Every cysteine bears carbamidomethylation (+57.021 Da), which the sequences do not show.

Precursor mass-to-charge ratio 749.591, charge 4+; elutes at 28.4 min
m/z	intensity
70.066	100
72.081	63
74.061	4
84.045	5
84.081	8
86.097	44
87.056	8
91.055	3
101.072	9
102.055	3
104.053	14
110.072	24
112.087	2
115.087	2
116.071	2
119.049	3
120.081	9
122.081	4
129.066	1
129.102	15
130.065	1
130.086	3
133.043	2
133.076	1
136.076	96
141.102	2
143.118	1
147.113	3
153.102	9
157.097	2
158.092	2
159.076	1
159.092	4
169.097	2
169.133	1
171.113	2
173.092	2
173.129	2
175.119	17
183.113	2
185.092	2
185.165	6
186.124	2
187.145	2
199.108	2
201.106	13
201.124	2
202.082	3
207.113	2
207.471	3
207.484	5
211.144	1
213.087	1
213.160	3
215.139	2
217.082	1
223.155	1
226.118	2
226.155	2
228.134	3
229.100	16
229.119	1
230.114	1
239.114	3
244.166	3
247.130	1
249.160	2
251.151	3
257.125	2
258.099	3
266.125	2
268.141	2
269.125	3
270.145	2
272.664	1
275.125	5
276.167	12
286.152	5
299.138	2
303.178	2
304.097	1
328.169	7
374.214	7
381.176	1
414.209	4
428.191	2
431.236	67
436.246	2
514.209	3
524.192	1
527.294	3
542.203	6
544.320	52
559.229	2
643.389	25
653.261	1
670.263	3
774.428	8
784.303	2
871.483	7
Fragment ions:
175.119,y1
303.178,y2
374.214,y3
431.236,y4
544.320,y5
272.664,y5^2
643.389,y6
774.428,y7
871.483,y8
436.246,y8^2
304.097,b3
542.203,b5
670.263,b6
784.303,b7
158.092,y1-NH3
286.152,y2-NH3
414.209,y4-NH3
527.294,y5-NH3
524.192,b5-H2O
514.209,a5
129.066,int GA
143.118,int LG-CO
171.113,int LG
185.165,int VL-CO
201.106,int PM-CO
202.082,int SN
213.160,int VL
217.082,int DT
229.100,int PM
239.114,int TH
257.125,int GAQ
266.125,int HQ
328.169,int PMV
70.066,imm(P)
72.081,imm(V)
74.061,imm(T)
84.045,imm(E-H2O)
86.097,imm(L/I)
87.056,imm(N)
101.072,imm(Q)
102.055,imm(E)
104.053,imm(M)
110.072,imm(H)
112.087,imm(R-NH3)
120.081,imm(F)
136.076,imm(Y)
Sequence: MGDTHQNVSDNEERFSNYPMVLGAQR - probable, 90%
Modifications: none | Molecular formula: C124H191N39O44S2 | Calculated monoisotopic mass: 2994.3349 Da | Bonds covered: 12 of 25 | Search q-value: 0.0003 | Protein match: E3 ubiquitin-protein ligase TRIM21 (Trim21, Q3U7K7) | Residues: 307-332 | Protein's organism: Mus musculus | Measured neutral mass: 2994.335 Da | Order taken from the database: M1-D3, T4-H5, V8-Y18

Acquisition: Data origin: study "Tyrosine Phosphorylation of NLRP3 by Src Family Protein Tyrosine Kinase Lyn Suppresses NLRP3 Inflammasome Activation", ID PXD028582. The sample under study is from Mus musculus. The enzyme used for digestion was trypsin. Spectra were acquired on Q Exactive HF.